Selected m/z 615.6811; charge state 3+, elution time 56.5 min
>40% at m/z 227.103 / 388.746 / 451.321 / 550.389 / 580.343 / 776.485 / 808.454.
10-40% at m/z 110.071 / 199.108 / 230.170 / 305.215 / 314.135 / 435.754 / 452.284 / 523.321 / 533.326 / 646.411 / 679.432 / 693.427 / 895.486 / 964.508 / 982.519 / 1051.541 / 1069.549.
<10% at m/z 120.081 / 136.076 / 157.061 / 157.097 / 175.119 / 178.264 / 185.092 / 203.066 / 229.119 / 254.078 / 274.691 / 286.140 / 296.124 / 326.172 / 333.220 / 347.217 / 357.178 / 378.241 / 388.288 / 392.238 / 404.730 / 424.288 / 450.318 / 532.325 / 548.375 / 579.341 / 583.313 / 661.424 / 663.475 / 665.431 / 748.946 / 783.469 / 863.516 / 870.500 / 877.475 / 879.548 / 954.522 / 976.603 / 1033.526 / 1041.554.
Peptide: (tmtpro)-FAGIDSSSPEVK(tmtpro)
How sure: 0.99
PTMs: a TMTpro tag on the N-terminus and a TMTpro tag on K12; Elemental formula: C70[13C]14H135N15[15N]4O26; Share of listed intensity explained: 78%; Backbone bonds with an ion: 11 of 11; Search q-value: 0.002; Protein match: Poly(rC)-binding protein 1 (Pcbp1, P60335); Protein positions: 257-268; Stretches of unproven order: none
Marked peaks: 451.321: y1, 550.389: y2, 580.343: b3, 776.485: y4, 227.103: internal PE, 388.746: y4^2, 808.454: b5, 693.427: b4, 679.432: y3, 523.321: b2, 452.284: b1, 199.108: internal PE-CO, 964.508: b7-H2O, 1051.541: b8-H2O, 1069.549: b8, 982.519: b7, 305.215: cleaved tag, 895.486: b6, 314.135: internal SPE, 286.140: internal GID, 661.424: y3-H2O, 1041.554: a8, 326.172: internal PEV, 229.119: internal ID, 863.516: y5, 665.431: a4, 185.092: internal SP, 954.522: a7, 120.081: F immonium, 877.475: b6-H2O, 357.178: internal AGID, 296.124: internal SPE-H2O, 424.288: a1, 157.097: internal SP-CO, 203.066: internal DS

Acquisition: Organism of origin: Mus musculus. Recorded for this sample: material: heart. Proteins were digested with trypsin. The instrument was Orbitrap Fusion Lumos, and the fragmentation method was HCD.